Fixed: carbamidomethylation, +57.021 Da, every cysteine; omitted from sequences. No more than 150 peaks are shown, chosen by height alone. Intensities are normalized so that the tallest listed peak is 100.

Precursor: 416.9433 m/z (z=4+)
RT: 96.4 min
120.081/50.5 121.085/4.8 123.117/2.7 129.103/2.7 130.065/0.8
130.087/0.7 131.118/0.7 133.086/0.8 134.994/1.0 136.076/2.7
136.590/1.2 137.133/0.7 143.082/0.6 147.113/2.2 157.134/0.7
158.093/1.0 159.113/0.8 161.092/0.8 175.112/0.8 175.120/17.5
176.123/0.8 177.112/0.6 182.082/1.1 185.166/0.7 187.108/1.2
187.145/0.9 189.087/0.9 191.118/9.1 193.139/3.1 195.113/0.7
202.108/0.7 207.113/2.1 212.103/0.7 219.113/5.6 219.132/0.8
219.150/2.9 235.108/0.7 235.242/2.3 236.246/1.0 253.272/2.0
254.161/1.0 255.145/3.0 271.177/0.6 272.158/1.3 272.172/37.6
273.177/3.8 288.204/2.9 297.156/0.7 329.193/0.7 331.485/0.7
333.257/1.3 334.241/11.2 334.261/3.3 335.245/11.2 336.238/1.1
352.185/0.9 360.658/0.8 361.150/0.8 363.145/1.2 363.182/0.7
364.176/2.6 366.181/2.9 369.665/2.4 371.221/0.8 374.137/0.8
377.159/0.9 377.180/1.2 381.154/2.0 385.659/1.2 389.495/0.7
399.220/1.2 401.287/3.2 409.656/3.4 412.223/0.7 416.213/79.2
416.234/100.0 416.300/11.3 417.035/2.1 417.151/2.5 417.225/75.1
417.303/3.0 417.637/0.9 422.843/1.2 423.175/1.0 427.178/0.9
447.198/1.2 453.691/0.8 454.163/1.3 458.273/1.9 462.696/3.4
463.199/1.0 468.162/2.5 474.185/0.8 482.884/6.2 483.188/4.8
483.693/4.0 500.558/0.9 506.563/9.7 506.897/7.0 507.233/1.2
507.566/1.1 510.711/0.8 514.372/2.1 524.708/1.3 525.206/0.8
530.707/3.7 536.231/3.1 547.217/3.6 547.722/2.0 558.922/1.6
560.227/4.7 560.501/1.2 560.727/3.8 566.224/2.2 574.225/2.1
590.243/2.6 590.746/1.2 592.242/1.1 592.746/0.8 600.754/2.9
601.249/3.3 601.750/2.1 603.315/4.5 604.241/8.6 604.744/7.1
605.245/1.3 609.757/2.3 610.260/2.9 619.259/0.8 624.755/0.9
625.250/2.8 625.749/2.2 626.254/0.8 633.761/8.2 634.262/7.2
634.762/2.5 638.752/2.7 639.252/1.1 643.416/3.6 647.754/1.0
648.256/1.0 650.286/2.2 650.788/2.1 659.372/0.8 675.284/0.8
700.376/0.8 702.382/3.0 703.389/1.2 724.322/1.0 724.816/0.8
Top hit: FAFVEFADQNSVPR, carrying a potassium ion in place of a proton (+37.956 Da) at an undetermined site, probability 90%
Peak labels: Imm-F at 120.081 | Imm-F isotope at 121.085 | y2++ at 136.590 | y1-NH3 at 158.093 | internal-SV-CO at 159.113 | y1 at 175.120 | y1 isotope at 176.123 | internal-SV at 187.108 | a2 at 191.118 | b2 at 219.113 | y2-H2O at 254.161 | y2-NH3 at 255.145 | y2 at 272.172 | y2 isotope at 273.177 | b3 at 366.181 | y7++ at 427.178 | y8-H2O++ at 453.691 | y4 at 458.273 | y8++ at 462.696 | y8++ isotope at 463.199 | y9++ at 536.231 | y10-NH3++ at 592.242 | y10-NH3++ isotope at 592.746 | y10++ at 600.754 | y11++ at 650.286 | y11++ isotope at 650.788 | y6 at 700.376

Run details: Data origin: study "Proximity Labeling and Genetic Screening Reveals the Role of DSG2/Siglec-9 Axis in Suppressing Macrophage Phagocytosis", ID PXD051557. Sample origin: Homo sapiens. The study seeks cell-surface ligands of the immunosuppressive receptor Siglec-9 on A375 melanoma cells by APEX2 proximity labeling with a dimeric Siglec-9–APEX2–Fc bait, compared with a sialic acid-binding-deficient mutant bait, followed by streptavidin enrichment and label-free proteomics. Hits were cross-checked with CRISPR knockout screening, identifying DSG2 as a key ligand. Sample conditions: strain: A375 melanoma cell line; material: cells; extract: streptavidin enrichment of biotinylated proteins. Digestion: trypsin. Spectra from Q Exactive, fragmentation method HCD.